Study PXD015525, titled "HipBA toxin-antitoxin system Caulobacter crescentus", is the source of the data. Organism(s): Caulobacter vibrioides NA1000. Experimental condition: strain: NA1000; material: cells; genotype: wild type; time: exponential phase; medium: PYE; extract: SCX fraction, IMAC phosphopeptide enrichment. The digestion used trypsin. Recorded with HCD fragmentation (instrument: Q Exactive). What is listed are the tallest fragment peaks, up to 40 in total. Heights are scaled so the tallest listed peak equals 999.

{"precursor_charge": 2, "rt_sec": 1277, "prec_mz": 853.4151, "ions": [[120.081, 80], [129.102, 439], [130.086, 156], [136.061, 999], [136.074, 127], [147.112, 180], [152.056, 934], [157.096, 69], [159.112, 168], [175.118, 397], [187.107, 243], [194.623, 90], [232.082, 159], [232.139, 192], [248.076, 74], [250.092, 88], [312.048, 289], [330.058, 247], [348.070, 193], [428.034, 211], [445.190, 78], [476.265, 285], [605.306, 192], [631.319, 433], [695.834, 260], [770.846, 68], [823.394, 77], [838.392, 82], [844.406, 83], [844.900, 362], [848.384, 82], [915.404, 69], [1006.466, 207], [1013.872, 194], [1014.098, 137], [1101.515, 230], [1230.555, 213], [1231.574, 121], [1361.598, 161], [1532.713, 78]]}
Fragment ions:
a(2)	159.112
y(1)	175.118
b(2)	187.107
y(2)	232.139
b(4)	445.190
y(4)	476.265
y(5)	605.306
y(11)++	631.319
y(12)++	695.834
p-H2O++	844.406
p-NH3++	844.900
y(9)	1006.466
b(10)	1101.515
b(11)	1230.555
b(12)	1361.598
Suggested sequence: SVEEVRSNAEEMLGR
Probability correct: 0.99
Alternative assignments: -
Mods: none
Calculated monoisotopic mass: 1704.8101 Da
Mass error: +3.3 ppm
Matched intensity: 40%
Bond coverage: 9 of 14
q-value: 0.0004
Observed mass: 1704.816 Da